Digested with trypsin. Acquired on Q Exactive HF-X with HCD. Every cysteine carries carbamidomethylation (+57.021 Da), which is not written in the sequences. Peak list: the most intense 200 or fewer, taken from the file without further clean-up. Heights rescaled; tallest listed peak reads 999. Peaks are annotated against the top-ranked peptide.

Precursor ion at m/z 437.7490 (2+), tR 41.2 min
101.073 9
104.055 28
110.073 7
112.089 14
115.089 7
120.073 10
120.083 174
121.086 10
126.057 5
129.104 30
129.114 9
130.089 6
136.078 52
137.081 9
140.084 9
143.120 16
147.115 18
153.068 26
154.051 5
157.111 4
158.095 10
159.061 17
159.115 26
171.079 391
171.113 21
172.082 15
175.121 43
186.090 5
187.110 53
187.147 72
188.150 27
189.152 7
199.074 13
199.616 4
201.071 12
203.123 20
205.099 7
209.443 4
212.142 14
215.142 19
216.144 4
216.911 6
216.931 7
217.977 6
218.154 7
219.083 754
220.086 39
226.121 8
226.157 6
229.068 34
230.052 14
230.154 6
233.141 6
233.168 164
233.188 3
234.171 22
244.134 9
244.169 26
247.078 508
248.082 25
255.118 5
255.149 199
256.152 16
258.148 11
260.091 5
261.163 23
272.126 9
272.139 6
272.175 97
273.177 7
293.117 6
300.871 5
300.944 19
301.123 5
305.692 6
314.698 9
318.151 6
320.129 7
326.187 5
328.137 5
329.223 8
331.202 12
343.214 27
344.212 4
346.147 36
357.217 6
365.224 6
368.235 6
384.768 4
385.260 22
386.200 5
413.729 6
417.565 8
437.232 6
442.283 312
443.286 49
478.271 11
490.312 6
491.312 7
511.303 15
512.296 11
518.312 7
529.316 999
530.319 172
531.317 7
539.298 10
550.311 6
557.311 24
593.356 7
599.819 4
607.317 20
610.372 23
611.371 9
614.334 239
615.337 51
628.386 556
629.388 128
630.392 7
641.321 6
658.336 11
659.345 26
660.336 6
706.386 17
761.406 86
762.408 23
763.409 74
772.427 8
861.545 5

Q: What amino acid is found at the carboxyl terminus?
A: R = arginine.

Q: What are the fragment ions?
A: y1 = 175.121, y2 = 272.175, y3 = 343.214, y4 = 442.283, y5 = 557.311, y6 = 614.334, y7 = 761.406, b2 = 261.163, y1-H2O = 157.111, y1-NH3 = 158.095, y2-NH3 = 255.149, y3-NH3 = 326.187, y5-H2O = 539.298, a2 = 233.168, internal GDV = 272.126, internal FGD = 320.129, R-NH3 immonium = 112.089, F immonium = 120.083, R immonium = 129.114, F immonium isotope = 121.086, a2 isotope = 234.171, y2-NH3 isotope = 256.152, y2 isotope = 273.177, y4 isotope = 443.286, y6 isotope = 615.337, y7 isotope = 762.408

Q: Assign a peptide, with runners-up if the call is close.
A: LFGDVAPR
ID confidence: almost certain, 99%
Lower-ranked matches: none

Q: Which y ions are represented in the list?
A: y1, y2, y3, y4, y5, y6 and y7.

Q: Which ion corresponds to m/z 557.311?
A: m/z 557.311 represents y5, namely the last 5 residues (DVAPR), charge 1+.

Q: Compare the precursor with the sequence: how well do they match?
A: The expected m/z is 437.7427, making the error +14.4 ppm.

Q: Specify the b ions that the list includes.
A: b2.